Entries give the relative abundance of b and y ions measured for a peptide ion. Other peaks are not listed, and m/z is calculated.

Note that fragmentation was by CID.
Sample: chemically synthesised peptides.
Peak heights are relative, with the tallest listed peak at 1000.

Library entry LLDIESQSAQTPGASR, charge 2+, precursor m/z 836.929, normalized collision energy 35
262.151 ... 30 <y2>;
333.188 ... 9 <y3>;
342.202 ... 39 <b3>;
390.210 ... 26 <y4>;
455.286 ... 12 <b4>;
487.262 ... 1000 <y5>;
545.268 ... 6 <y11(2+)>;
584.329 ... 60 <b5>;
588.310 ... 474 <y6>;
666.331 ... 25 <y13(2+)>;
671.361 ... 18 <b6>;
716.369 ... 232 <y7>;
723.845 ... 24 <y14(2+)>;
780.387 ... 7 <y15(2+)>;
787.406 ... 167 <y8>;
799.420 ... 118 <b7>;
874.438 ... 218 <y9>;
886.452 ... 68 <b8>;
957.489 ... 146 <b9>;
1002.496 ... 61 <y10>;
1085.547 ... 302 <b10>;
1089.528 ... 179 <y11>;
1186.595 ... 625 <b11>;
1218.571 ... 107 <y12>;
1283.648 ... 5 <b12>;
1331.655 ... 9 <y13>;
1340.669 ... 13 <b13>;
1411.706 ... 53 <b14>;
1446.682 ... 14 <y14>;
1498.738 ... 14 <b15>;
1559.766 ... 2 <y15>

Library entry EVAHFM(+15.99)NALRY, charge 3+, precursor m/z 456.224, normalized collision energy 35
182.081 ... 47 <y1>;
219.111 ... 1 <b4(2+)>;
226.137 ... 17 <y3(2+)>;
229.118 ... 13 <b2>;
261.655 ... 30 <y4(2+)>;
300.155 ... 3 <b3>;
318.677 ... 58 <y5(2+)>;
338.182 ... 122 <y2>;
366.163 ... 10 <b6(2+)>;
392.195 ... 47 <y6(2+)>;
423.184 ... 73 <b7(2+)>;
451.266 ... 1000 <y3>;
458.703 ... 1 <b8(2+)>;
465.729 ... 105 <y7(2+)>;
515.245 ... 2 <b9(2+)>;
522.303 ... 100 <y4>;
534.258 ... 65 <y8(2+)>;
569.777 ... 167 <y9(2+)>;
584.283 ... 99 <b5>;
593.295 ... 18 <b10(2+)>;
619.311 ... 27 <y10(2+)>;
636.346 ... 148 <y5>;
731.318 ... 19 <b6>;
783.382 ... 1 <y6>;
845.361 ... 1 <b7>;
930.450 ... 1 <y7>;
1138.546 ... 1 <y9>

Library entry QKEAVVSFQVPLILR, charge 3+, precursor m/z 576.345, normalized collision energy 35
175.119 ... 8 <y1>;
201.147 ... 27 <y3(2+)>;
229.124 ... 47 <b4(2+)>;
257.161 ... 6 <b2>;
288.203 ... 34 <y2>;
306.216 ... 181 <y5(2+)>;
328.192 ... 16 <b6(2+)>;
355.750 ... 46 <y6(2+)>;
371.708 ... 30 <b7(2+)>;
386.203 ... 7 <b3>;
401.287 ... 74 <y3>;
419.779 ... 58 <y7(2+)>;
445.243 ... 224 <b8(2+)>;
457.241 ... 32 <b4>;
493.313 ... 131 <y8(2+)>;
509.272 ... 292 <b9(2+)>;
514.371 ... 49 <y4>;
536.829 ... 138 <y9(2+)>;
556.309 ... 71 <b5>;
558.806 ... 834 <b10(2+)>;
586.364 ... 43 <y10(2+)>;
607.332 ... 28 <b11(2+)>;
611.424 ... 1000 <y5>;
635.898 ... 20 <y11(2+)>;
655.377 ... 58 <b6>;
671.416 ... 13 <y12(2+)>;
710.492 ... 228 <y6>;
720.417 ... 32 <b13(2+)>;
735.938 ... 50 <y13(2+)>;
742.409 ... 58 <b7>;
776.958 ... 28 <b14(2+)>;
799.985 ... 14 <y14(2+)>;
838.551 ... 233 <y7>;
889.478 ... 38 <b8>;
985.619 ... 39 <y8>;
1017.536 ... 37 <b9>;
1072.651 ... 9 <y9>;
1116.605 ... 59 <b10>;
1171.720 ... 2 <y10>

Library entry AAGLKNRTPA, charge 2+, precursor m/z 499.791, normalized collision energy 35
143.081 ... 15 <b2>;
187.108 ... 205 <y2>;
200.103 ... 101 <b3>;
221.145 ... 4 <b5(2+)>;
278.166 ... 4 <b6(2+)>;
288.155 ... 33 <y3>;
313.187 ... 80 <b4>;
343.701 ... 102 <y6(2+)>;
356.217 ... 68 <b7(2+)>;
400.243 ... 100 <y7(2+)>;
406.741 ... 308 <b8(2+)>;
428.754 ... 466 <y8(2+)>;
441.282 ... 398 <b5>;
444.257 ... 125 <y4>;
455.267 ... 1000 <b9(2+)>;
464.272 ... 813 <y9(2+)>;
555.325 ... 39 <b6>;
558.299 ... 422 <y5>;
686.394 ... 278 <y6>;
711.426 ... 89 <b7>;
799.478 ... 14 <y7>;
812.474 ... 360 <b8>;
856.500 ... 52 <y8>;
909.526 ... 11 <b9>;
927.537 ... 15 <y9>

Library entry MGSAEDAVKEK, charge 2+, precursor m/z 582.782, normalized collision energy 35
189.069 ... 35 <b2>;
276.101 ... 201 <b3>;
276.155 ... 201 <y2>;
345.195 ... 27 <y6(2+)>;
347.138 ... 33 <b4>;
404.250 ... 237 <y3>;
409.716 ... 22 <y7(2+)>;
445.208 ... 97 <b9(2+)>;
445.235 ... 97 <y8(2+)>;
476.181 ... 73 <b5>;
488.751 ... 648 <y9(2+)>;
503.319 ... 134 <y4>;
509.729 ... 57 <b10(2+)>;
517.262 ... 799 <y10(2+)>;
574.356 ... 1000 <y5>;
591.208 ... 50 <b6>;
662.245 ... 51 <b7>;
689.383 ... 434 <y6>;
761.313 ... 114 <b8>;
818.425 ... 430 <y7>;
889.408 ... 318 <b9>;
889.463 ... 318 <y8>;
976.495 ... 176 <y9>;
1018.451 ... 176 <b10>;
1033.516 ... 310 <y10>

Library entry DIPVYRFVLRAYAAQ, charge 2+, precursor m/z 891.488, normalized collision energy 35
289.151 ... 1 <y3>;
326.171 ... 1 <b3>;
425.239 ... 1 <b4>;
446.240 ... 1 <b7(2+)>;
446.256 ... 1 <y8(2+)>;
452.214 ... 1 <y4>;
495.774 ... 1 <b8(2+)>;
523.251 ... 1 <y5>;
552.316 ... 2 <b9(2+)>;
588.303 ... 1 <b5>;
597.841 ... 3 <y10(2+)>;
630.367 ... 11 <b10(2+)>;
665.885 ... 3 <b11(2+)>;
679.352 ... 11 <y6>;
679.372 ... 11 <y11(2+)>;
728.907 ... 3 <y12(2+)>;
744.404 ... 6 <b6>;
747.417 ... 13 <b12(2+)>;
777.433 ... 93 <y13(2+)>;
782.935 ... 10 <b13(2+)>;
792.436 ... 7 <y7>;
818.454 ... 17 <b14(2+)>;
833.975 ... 1000 <y14(2+)>;
891.472 ... 1 <b7>;
891.505 ... 1 <y8>;
990.541 ... 7 <b8>;
1038.573 ... 17 <y9>;
1103.625 ... 5 <b9>;
1194.674 ... 3 <y10>;
1259.726 ... 1 <b10>;
1330.763 ... 1 <b11>;
1357.738 ... 1 <y11>;
1456.806 ... 1 <y12>;
1493.826 ... 1 <b12>;
1553.859 ... 1 <y13>;
1564.863 ... 1 <b13>;
1635.901 ... 1 <b14>

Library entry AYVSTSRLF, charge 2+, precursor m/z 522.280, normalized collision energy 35
166.086 ... 145 <y1>;
235.108 ... 567 <b2>;
279.170 ... 176 <y2>;
312.179 ... 6 <y5(2+)>;
334.176 ... 414 <b3>;
355.695 ... 4 <y6(2+)>;
383.198 ... 120 <b7(2+)>;
405.229 ... 185 <y7(2+)>;
421.208 ... 150 <b4>;
435.271 ... 118 <y3>;
439.740 ... 209 <b8(2+)>;
486.761 ... 88 <y8(2+)>;
522.256 ... 1 <b5>;
522.303 ... 1 <y4>;
609.288 ... 37 <b6>;
623.351 ... 248 <y5>;
710.383 ... 1000 <y6>;
765.389 ... 260 <b7>;
809.452 ... 664 <y7>;
878.473 ... 526 <b8>;
972.515 ... 1 <y8>

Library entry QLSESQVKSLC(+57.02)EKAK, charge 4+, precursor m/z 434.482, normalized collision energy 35
147.113 ... 63 <y1>;
159.101 ... 11 <y4(3+)>;
212.444 ... 15 <y5(3+)>;
218.150 ... 33 <y2>;
238.147 ... 23 <y4(2+)>;
242.150 ... 44 <b2>;
250.139 ... 17 <y6(3+)>;
279.150 ... 18 <y7(3+)>;
318.163 ... 32 <y5(2+)>;
321.848 ... 75 <y8(3+)>;
329.182 ... 48 <b3>;
346.245 ... 55 <y3>;
354.871 ... 74 <y9(3+)>;
374.705 ... 244 <y6(2+)>;
397.557 ... 82 <y10(3+)>;
418.221 ... 170 <y7(2+)>;
426.568 ... 789 <y11(3+)>;
458.225 ... 49 <b4>;
469.582 ... 134 <y12(3+)>;
475.287 ... 78 <y4>;
482.268 ... 138 <y8(2+)>;
494.259 ... 17 <b9(2+)>;
498.592 ... 1000 <y13(3+)>;
506.592 ... 14 <b13(3+)>;
530.271 ... 310 <b14(3+)>;
531.802 ... 179 <y9(2+)>;
545.257 ... 28 <b5>;
550.801 ... 83 <b10(2+)>;
595.832 ... 139 <y10(2+)>;
635.318 ... 46 <y5>;
639.348 ... 134 <y11(2+)>;
673.315 ... 11 <b6>;
695.338 ... 21 <b12(2+)>;
747.385 ... 9 <y13(2+)>;
748.402 ... 6 <y6>;
772.384 ... 31 <b7>;
835.434 ... 19 <y7>;
900.479 ... 3 <b8>;
1062.598 ... 1 <y9>

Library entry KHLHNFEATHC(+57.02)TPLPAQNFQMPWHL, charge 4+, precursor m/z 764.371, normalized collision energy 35
210.787 ... 1 <b5(3+)>;
228.124 ... 3 <y3(2+)>;
266.161 ... 7 <b2>;
269.161 ... 47 <y2>;
276.650 ... 20 <y4(2+)>;
302.824 ... 1 <b7(3+)>;
342.170 ... 19 <y5(2+)>;
360.186 ... 4 <b9(3+)>;
379.245 ... 10 <b3>;
389.211 ... 10 <b6(2+)>;
406.200 ... 22 <y6(2+)>;
455.240 ... 19 <y3>;
459.216 ... 4 <b11(3+)>;
479.734 ... 52 <y7(2+)>;
489.251 ... 10 <b8(2+)>;
492.898 ... 8 <b12(3+)>;
516.304 ... 19 <b4>;
525.249 ... 11 <b13(3+)>;
536.755 ... 25 <y8(2+)>;
539.775 ... 23 <b9(2+)>;
552.293 ... 561 <y4>;
595.295 ... 77 <b15(3+)>;
608.305 ... 25 <b10(2+)>;
630.347 ... 21 <b5>;
636.303 ... 21 <y10(2+)>;
659.647 ... 40 <y16(3+)>;
661.660 ... 187 <b17(3+)>;
683.333 ... 276 <y5>;
688.320 ... 9 <b11(2+)>;
699.674 ... 443 <b18(3+)>;
717.008 ... 30 <y18(3+)>;
741.372 ... 62 <y12(2+)>;
748.697 ... 298 <b19(3+)>;
777.415 ... 8 <b6>;
787.370 ... 11 <b13(2+)>;
789.898 ... 20 <y13(2+)>;
791.383 ... 416 <b20(3+)>;
811.392 ... 238 <y6>;
840.422 ... 13 <y14(2+)>;
843.912 ... 1000 <b14(2+)>;
847.060 ... 21 <y21(3+)>;
867.414 ... 29 <b22(3+)>;
892.438 ... 31 <b15(2+)>;
892.746 ... 31 <y22(3+)>;
906.458 ... 20 <b7>;
920.437 ... 20 <y15(2+)>;
927.957 ... 259 <b16(2+)>;
929.441 ... 107 <b23(3+)>;
930.441 ... 54 <y23(3+)>;
958.460 ... 106 <y7>;
975.127 ... 67 <b24(3+)>;
977.495 ... 16 <b8>;
991.986 ... 170 <b17(2+)>;
1039.490 ... 36 <y17(2+)>;
1049.008 ... 157 <b18(2+)>;
1072.503 ... 126 <y8>;
1078.543 ... 7 <b9>;
1122.542 ... 83 <b19(2+)>;
1139.530 ... 7 <y19(2+)>;
1186.571 ... 44 <b20(2+)>;
1200.562 ... 14 <y9>;
1215.602 ... 4 <b10>;
1252.092 ... 18 <b21(2+)>;
1271.599 ... 2 <y10>;
1300.618 ... 270 <b22(2+)>;
1368.652 ... 11 <y11>;
1393.658 ... 3 <b23(2+)>;
1481.736 ... 1 <y12>

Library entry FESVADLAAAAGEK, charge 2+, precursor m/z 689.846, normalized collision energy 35
276.155 ... 15 <y2>;
277.118 ... 286 <b2>;
333.177 ... 151 <y3>;
364.150 ... 94 <b3>;
404.214 ... 178 <y4>;
423.222 ... 1 <y9(2+)>;
458.740 ... 6 <y10(2+)>;
463.219 ... 54 <b4>;
475.251 ... 302 <y5>;
508.275 ... 2 <y11(2+)>;
534.256 ... 65 <b5>;
546.288 ... 542 <y6>;
551.791 ... 33 <y12(2+)>;
616.312 ... 29 <y13(2+)>;
617.325 ... 524 <y7>;
649.283 ... 85 <b6>;
730.409 ... 224 <y8>;
762.367 ... 128 <b7>;
833.404 ... 184 <b8>;
845.436 ... 607 <y9>;
904.441 ... 119 <b9>;
916.473 ... 1000 <y10>;
975.478 ... 92 <b10>;
1015.542 ... 183 <y11>;
1046.515 ... 108 <b11>;
1102.574 ... 833 <y12>;
1103.537 ... 278 <b12>;
1231.616 ... 14 <y13>;
1232.579 ... 45 <b13>

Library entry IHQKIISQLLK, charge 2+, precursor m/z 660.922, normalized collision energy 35
251.150 ... 448 <b2>;
260.197 ... 116 <y2>;
294.689 ... 12 <y5(2+)>;
351.231 ... 19 <y6(2+)>;
367.240 ... 13 <b6(2+)>;
373.281 ... 71 <y3>;
379.209 ... 328 <b3>;
407.773 ... 6 <y7(2+)>;
474.785 ... 103 <b8(2+)>;
501.340 ... 95 <y4>;
507.304 ... 114 <b4>;
531.327 ... 286 <b9(2+)>;
535.850 ... 76 <y9(2+)>;
587.869 ... 344 <b10(2+)>;
588.372 ... 374 <y5>;
604.380 ... 876 <y10(2+)>;
620.388 ... 250 <b5>;
701.456 ... 350 <y6>;
733.472 ... 229 <b6>;
814.540 ... 457 <y7>;
820.504 ... 62 <b7>;
942.635 ... 631 <y8>;
948.562 ... 67 <b8>;
1061.647 ... 124 <b9>;
1070.693 ... 1000 <y9>;
1174.731 ... 199 <b10>;
1207.752 ... 17 <y10>

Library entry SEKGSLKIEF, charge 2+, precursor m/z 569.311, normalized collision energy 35
166.086 ... 61 <y1>;
217.082 ... 91 <b2>;
245.119 ... 9 <b5(2+)>;
295.129 ... 63 <y2>;
325.200 ... 19 <y5(2+)>;
345.177 ... 36 <b3>;
365.708 ... 23 <b7(2+)>;
397.226 ... 10 <y7(2+)>;
402.198 ... 49 <b4>;
408.213 ... 75 <y3>;
422.250 ... 90 <b8(2+)>;
461.274 ... 839 <y8(2+)>;
486.772 ... 1000 <b9(2+)>;
489.230 ... 58 <b5>;
525.795 ... 57 <y9(2+)>;
536.308 ... 146 <y4>;
602.314 ... 196 <b6>;
649.392 ... 75 <y5>;
730.409 ... 250 <b7>;
736.424 ... 92 <y6>;
793.445 ... 598 <y7>;
843.493 ... 474 <b8>;
921.540 ... 136 <y8>;
972.536 ... 174 <b9>;
1050.583 ... 1 <y9>